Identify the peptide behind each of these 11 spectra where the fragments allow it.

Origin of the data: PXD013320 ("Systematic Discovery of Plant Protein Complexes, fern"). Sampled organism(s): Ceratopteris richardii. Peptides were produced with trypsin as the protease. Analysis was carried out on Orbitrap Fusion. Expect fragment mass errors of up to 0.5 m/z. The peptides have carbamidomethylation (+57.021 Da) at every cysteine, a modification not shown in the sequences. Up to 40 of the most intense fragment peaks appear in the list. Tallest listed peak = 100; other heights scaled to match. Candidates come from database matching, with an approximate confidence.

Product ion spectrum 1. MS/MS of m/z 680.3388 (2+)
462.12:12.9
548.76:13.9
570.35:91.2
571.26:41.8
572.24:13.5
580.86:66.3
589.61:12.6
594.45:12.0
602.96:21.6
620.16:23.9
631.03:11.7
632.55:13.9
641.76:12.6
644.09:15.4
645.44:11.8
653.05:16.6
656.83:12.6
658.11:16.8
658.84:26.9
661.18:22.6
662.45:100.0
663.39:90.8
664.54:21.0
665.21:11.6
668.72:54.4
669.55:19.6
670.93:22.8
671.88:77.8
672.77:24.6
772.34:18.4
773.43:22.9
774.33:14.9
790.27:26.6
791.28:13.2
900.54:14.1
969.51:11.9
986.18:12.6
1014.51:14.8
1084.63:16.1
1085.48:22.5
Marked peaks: 570.35 [y5] | 1084.63 [y10] | 462.12 [b4] | 790.27 [b7 +NTL] | 772.34 [b7-H2O] | 969.51 [b9-NH3] | 571.26 [y5 iso1] | 791.28 [b7 iso1]
Putative peptide: M[Oxidation]QADNTLPVAQR (strong)
Monoisotopic mass: 1358.6612 Da
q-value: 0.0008

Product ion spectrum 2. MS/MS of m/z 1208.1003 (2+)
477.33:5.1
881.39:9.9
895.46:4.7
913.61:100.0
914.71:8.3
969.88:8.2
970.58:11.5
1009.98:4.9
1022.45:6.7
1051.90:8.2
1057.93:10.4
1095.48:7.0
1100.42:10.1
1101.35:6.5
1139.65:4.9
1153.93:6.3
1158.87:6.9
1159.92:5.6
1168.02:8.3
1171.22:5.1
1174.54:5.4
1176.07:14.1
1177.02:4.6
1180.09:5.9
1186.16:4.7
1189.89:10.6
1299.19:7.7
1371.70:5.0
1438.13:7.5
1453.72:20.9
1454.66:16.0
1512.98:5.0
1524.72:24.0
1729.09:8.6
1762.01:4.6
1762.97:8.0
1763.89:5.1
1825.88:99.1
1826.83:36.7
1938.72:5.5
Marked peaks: 895.46 [y8] | 1095.48 [y10 +AE] | 1453.72 [y13 +PFN] | 1524.72 [y14 +A] | 1729.09 [y16 +GM[Oxidation]] | 1825.88 [y17 +P] | 913.61 [y17++] | 969.88 [y18++ +I] | 1051.90 [y19++ +Y] | 477.33 [b4] | 1762.97 [b16] | 1454.66 [y13 iso1] | 1763.89 [b16 iso1] | 1826.83 [y17 iso1]
Putative peptide: SLLYIPGM[Oxidation]APFNAEELYSANAK (strong)
Monoisotopic mass: 2414.1828 Da
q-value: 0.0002

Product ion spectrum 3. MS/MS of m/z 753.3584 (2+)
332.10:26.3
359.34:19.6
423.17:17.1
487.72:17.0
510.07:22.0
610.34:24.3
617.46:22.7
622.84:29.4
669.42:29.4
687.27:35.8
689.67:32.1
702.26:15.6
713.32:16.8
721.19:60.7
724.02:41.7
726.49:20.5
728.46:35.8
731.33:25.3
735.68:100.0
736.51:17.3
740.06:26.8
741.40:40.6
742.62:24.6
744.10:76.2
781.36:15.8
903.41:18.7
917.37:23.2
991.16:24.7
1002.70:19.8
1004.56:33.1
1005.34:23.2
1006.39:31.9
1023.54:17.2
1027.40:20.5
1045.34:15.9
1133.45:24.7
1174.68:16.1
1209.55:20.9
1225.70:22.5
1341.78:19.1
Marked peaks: 332.10 [y3 +QGK] | 617.46 [y6 +GVE] | 903.41 [y9 +SAQ] | 1004.56 [y10 +T] | 1133.45 [y11 +E] | 1045.34 [b11] | 1174.68 [b12 +E] | 1027.40 [b11-H2O] | 744.10 [precursor-H2O++]
Putative peptide: EAATETSAQGVEQGK (strong)
Monoisotopic mass: 1504.7005 Da
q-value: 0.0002

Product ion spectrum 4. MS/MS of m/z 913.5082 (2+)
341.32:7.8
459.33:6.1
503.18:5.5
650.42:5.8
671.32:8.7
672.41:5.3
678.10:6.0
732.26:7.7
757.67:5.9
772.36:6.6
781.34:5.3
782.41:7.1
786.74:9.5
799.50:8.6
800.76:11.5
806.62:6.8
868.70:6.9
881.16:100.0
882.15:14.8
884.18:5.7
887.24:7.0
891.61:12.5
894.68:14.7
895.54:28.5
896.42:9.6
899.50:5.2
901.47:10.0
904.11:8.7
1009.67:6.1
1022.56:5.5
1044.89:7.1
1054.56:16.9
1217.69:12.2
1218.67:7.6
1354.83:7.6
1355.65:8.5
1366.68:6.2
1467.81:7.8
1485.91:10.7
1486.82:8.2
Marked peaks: 1054.56 [y10] | 1217.69 [y11 +Y] | 1354.83 [y12 +H] | 678.10 [y12++] | 806.62 [y15++ +GSI] | 772.36 [b7] | 1485.91 [b14] | 1366.68 [b13-H2O] | 1218.67 [y11 iso1] | 1486.82 [b14 iso1]
Putative peptide: TLGSIHYSLLELGTPPK (strong)
Monoisotopic mass: 1824.9985 Da
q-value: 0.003

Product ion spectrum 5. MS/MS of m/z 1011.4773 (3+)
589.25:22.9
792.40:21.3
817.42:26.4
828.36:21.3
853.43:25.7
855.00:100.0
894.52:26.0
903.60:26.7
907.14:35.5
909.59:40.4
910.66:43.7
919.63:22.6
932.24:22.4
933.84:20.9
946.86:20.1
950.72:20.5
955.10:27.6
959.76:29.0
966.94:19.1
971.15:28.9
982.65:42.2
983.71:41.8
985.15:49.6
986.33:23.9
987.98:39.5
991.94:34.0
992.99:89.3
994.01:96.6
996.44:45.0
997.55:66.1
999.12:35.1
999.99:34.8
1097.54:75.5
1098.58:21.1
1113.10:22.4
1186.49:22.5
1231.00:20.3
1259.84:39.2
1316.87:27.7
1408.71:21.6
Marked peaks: 909.59 [y8] | 996.44 [y9 +S] | 1097.54 [y10 +T] | 1316.87 [y24++] | 1408.71 [y26++ +AL] | 1113.10 [b21++] | 792.40 [b7-H2O] | 959.76 [b18-H2O++] | 1098.58 [y10 iso1]
Putative peptide: ESALDFFYPHSLLSDGGVTSTDALNTM[Oxidation]K (weak)

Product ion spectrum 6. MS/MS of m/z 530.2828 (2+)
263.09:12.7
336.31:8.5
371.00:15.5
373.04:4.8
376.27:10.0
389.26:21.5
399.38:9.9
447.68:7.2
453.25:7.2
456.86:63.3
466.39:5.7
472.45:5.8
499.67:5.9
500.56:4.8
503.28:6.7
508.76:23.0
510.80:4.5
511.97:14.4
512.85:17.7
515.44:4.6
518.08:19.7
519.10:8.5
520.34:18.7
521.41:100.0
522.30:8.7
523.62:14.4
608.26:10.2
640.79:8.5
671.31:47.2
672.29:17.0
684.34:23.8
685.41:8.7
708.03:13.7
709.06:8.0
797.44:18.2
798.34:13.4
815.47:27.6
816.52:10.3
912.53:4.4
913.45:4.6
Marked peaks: 503.28 [y4] | 671.31 [y6 +PA] | 336.31 [y6++] | 815.47 [y8 +GS] | 912.53 [y9 +P] | 456.86 [y9++] | 389.26 [b4] | 797.44 [y8-H2O] | 371.00 [b4-H2O or y7-H2O++] | 521.41 [precursor-H2O++] | 672.29 [y6 iso1] | 816.52 [y8 iso1]
Putative peptide: FPGSPAVQTR (strong)
Monoisotopic mass: 1058.5509 Da
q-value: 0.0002

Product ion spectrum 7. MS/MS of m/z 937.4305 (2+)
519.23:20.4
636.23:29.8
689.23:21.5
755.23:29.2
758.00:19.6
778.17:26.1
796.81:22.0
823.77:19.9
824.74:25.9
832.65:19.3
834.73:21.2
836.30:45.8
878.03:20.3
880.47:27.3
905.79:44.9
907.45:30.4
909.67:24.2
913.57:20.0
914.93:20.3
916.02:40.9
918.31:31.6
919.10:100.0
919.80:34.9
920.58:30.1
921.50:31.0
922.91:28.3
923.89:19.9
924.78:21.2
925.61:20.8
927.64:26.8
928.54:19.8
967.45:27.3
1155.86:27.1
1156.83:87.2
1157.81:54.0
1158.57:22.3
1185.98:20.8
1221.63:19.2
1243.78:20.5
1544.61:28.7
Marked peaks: 636.23 [y5] | 836.30 [y7 +SL] | 967.45 [y8 +M] | 1544.61 [y13] | 907.45 [b8]
Putative peptide: ETVDGEEFMSLFIDNK (strong)
Monoisotopic mass: 1872.8451 Da
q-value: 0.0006

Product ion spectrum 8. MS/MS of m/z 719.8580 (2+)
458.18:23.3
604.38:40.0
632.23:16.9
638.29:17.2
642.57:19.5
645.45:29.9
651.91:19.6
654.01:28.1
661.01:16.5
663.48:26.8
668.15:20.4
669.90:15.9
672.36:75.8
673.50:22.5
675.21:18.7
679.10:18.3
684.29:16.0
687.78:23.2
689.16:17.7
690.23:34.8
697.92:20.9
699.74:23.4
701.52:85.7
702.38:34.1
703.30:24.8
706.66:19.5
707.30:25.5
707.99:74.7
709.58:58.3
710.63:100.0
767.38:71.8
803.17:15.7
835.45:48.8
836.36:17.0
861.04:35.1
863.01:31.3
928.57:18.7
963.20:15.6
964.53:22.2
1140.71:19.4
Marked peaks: 672.36 [y6] | 835.45 [y7 +Y] | 964.53 [y8 +E] | 604.38 [b5] | 767.38 [b6 +Y] | 710.63 [precursor-H2O++] | 673.50 [y6 iso1] | 836.36 [y7 iso1]
Putative peptide: EVVFEYPVQESL (weak) / EVVFEYPVQESI (weak)
These differ only by I and L, which have the same mass.

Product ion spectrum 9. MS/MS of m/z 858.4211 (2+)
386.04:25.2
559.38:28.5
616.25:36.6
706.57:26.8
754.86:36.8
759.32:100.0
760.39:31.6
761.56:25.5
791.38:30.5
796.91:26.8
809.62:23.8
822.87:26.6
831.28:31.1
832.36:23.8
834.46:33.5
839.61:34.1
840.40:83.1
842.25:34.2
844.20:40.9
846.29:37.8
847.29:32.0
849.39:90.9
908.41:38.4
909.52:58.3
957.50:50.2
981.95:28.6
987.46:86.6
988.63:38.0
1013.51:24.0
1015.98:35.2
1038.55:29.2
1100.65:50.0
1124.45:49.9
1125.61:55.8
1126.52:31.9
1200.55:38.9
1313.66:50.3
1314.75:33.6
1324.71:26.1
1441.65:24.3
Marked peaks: 759.32 [y6] | 987.46 [y8 +EV] | 1100.65 [y9 +L] | 616.25 [b5] | 957.50 [b8 +LEV] | 1200.55 [b10 +NE] | 1313.66 [b11 +I] | 1441.65 [b12 +Q] | 840.40 [b7-H2O] | 849.39 [precursor-H2O++] | 760.39 [y6 iso1] | 988.63 [y8 iso1] | 1314.75 [b11 iso1]
Putative peptide: LDEEELEVNEIQQK (strong)
Monoisotopic mass: 1714.8261 Da
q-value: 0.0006

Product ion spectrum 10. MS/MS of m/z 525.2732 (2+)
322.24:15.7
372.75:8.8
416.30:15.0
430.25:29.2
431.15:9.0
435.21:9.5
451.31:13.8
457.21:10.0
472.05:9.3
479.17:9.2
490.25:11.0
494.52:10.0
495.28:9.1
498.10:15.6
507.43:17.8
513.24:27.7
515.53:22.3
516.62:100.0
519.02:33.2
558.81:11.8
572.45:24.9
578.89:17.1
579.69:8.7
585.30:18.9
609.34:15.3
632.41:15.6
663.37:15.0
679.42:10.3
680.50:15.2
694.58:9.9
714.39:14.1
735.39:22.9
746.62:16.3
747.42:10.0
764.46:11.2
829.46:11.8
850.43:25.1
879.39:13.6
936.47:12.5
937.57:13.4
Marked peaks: 322.24 [y2 +FR] | 435.21 [y3 +I] | 663.37 [y5 +NN] | 764.46 [y6 +T] | 879.39 [y7 +D] | 936.47 [y8 +G] | 516.62 [precursor-H2O++]
Putative peptide: LGDTNNIFR (very strong)
Monoisotopic mass: 1048.5302 Da
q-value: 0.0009

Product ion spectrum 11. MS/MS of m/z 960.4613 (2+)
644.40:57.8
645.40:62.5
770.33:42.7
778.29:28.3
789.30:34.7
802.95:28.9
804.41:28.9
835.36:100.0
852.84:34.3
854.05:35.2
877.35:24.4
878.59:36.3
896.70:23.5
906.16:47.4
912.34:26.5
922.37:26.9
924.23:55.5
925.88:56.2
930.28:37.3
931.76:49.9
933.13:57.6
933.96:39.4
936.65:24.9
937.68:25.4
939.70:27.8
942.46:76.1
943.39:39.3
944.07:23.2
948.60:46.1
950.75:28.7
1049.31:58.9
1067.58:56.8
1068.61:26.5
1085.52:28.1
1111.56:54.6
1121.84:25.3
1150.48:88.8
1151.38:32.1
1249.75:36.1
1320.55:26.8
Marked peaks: 778.29 [y7] | 835.36 [y8 +G] | 948.60 [y9 +L] | 1049.31 [y10 +T] | 1150.48 [y11 +T] | 1249.75 [y12 +V] | 1320.55 [y13 +A] | 770.33 [b8] | 1085.52 [b11 +TTL] | 1151.38 [y11 iso1]
Putative peptide: GETQALAVTTLGGDDMGQR (strong)
Monoisotopic mass: 1918.9055 Da
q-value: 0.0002